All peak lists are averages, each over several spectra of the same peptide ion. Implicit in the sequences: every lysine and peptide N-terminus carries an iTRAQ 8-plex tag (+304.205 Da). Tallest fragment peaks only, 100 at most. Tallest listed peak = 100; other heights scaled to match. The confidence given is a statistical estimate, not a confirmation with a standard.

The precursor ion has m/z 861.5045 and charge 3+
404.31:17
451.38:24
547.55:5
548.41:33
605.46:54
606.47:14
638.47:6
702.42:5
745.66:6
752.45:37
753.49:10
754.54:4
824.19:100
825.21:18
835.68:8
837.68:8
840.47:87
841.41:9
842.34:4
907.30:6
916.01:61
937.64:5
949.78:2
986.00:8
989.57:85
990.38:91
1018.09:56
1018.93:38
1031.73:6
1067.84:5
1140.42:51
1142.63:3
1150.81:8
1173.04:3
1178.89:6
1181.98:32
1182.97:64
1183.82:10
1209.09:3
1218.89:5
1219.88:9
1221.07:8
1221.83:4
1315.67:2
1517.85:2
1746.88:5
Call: VKPSSPAELEALM(ox)GPK
Estimated confidence: 0.99
Chemical formula: C94[13C]21H196N27[15N]3O33S
Theoretical neutral mass: 2581.4917 Da
Intensity explained: 50%
Bond coverage: 10 of 15
Residues whose order the peaks leave open: P3-A7, A11-L12
Peak identities: 824.19 is b10++, 989.57 is b13++, 916.01 is b12++, 1018.09 is b14++, 605.46 is y3, 752.45 is y4, 548.41 is y2, 451.38 is y1, 404.31 is b1, 606.47 is y3 13C, 753.49 is y4 13C, 1178.89 is y8, 638.47 is b7++, 907.30 is b12-H2O++, 1746.88 is y14, 1517.85 is b9

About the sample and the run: The specimen is from Arabidopsis thaliana. Spectra were acquired by CID fragmentation. Fragment m/z values are accurate only to about 0.5.